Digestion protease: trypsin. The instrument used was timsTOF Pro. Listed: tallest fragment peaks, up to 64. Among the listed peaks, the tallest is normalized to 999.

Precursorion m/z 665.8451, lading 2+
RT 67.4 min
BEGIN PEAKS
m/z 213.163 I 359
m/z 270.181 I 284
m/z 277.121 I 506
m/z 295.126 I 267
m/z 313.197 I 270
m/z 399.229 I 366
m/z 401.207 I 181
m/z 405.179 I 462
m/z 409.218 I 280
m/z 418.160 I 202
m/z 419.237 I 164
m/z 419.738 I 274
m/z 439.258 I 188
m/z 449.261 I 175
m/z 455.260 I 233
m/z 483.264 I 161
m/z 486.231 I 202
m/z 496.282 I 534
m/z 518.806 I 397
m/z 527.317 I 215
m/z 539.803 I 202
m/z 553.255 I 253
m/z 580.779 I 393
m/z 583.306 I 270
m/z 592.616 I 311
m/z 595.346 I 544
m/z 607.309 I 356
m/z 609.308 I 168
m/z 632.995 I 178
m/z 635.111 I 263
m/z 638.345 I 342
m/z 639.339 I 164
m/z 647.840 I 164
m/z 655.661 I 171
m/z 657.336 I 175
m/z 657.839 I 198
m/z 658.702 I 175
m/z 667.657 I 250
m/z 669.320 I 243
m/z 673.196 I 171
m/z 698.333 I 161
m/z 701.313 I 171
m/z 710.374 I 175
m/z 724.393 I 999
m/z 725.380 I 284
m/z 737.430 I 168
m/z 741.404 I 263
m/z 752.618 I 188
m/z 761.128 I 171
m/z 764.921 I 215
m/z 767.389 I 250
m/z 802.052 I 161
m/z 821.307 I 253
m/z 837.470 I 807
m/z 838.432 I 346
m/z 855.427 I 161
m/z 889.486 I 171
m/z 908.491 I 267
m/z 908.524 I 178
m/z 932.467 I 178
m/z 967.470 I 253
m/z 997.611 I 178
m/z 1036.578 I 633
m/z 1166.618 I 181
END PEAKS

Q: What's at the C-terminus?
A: Phenylalanine [F].

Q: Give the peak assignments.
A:
  295.126 y2
  607.309 y5
  932.467 y8
  270.181 b3
  399.229 b4
  496.282 b5
  595.346 b6
  724.393 b7
  837.470 b8
  908.524 b9
  1036.578 b10
  277.121 y2-H2O
  405.179 y3-H2O
  657.336 prec-NH3²⁺
  439.258 internal-PVEL
  657.839 prec-NH3²⁺ 13C

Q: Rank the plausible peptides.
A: {"VVAEPVELAQEF": 0.99}

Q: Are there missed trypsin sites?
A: None were missed.

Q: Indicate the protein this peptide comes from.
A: NADH dehydrogenase [ubiquinone] iron-sulfur protein 3, mitochondrial (NDUFS3, P23709), residues 221 to 232.

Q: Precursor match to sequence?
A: The error is -4.5 ppm relative to the theoretical m/z of 665.8481.